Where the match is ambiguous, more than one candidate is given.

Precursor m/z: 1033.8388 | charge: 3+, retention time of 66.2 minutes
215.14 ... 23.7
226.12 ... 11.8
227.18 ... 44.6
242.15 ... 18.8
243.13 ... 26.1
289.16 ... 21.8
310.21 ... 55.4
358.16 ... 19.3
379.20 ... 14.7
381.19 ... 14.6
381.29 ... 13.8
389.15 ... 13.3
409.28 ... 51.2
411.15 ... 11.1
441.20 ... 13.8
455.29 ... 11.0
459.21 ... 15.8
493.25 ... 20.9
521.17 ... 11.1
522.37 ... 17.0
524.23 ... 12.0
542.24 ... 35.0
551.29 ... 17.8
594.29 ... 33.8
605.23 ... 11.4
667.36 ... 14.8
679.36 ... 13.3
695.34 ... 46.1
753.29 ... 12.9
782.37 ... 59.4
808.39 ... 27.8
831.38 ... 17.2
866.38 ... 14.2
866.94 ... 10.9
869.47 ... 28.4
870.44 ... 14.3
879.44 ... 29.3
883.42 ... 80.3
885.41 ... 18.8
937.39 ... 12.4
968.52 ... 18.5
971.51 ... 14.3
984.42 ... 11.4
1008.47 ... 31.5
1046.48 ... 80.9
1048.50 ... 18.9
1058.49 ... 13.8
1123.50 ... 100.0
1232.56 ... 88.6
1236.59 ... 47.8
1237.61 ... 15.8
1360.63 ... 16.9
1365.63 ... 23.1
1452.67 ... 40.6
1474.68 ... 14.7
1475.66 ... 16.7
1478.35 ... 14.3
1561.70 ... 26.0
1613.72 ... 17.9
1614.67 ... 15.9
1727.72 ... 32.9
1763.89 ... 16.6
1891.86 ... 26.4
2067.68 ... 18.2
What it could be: {"IEDTTPLVVLQGNSASNQWYTSTTNTMK": "99%"}
Formula: C133H211N35O48S; Monoisotopic mass: 3098.4866 Da; Precursor error: +2.6 ppm; Intensity explained: 49%; Bonds covered: 16 of 27; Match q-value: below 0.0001
Assignments: 379.20 is y3; 493.25 is y4; 594.29 is y5; 695.34 is y6; 782.37 is y7; 883.42 is y8; 1046.48 is y9; 1232.56 is y10; 1360.63 is y11; 1474.68 is y12; 1561.70 is y13; 243.13 is b2; 358.16 is b3; 459.21 is b4; 869.47 is b8; 968.52 is b9; 937.39 is y17-NH3²⁺; 441.20 is b4-H2O; 542.24 is b5-H2O; 215.14 is a2; 242.15 is int. LQ; 310.21 is int. PLV; 409.28 is int. PLVV; 522.37 is int. PLVVL

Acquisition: Proteolytic enzyme: trypsin. Acquired with HCD fragmentation.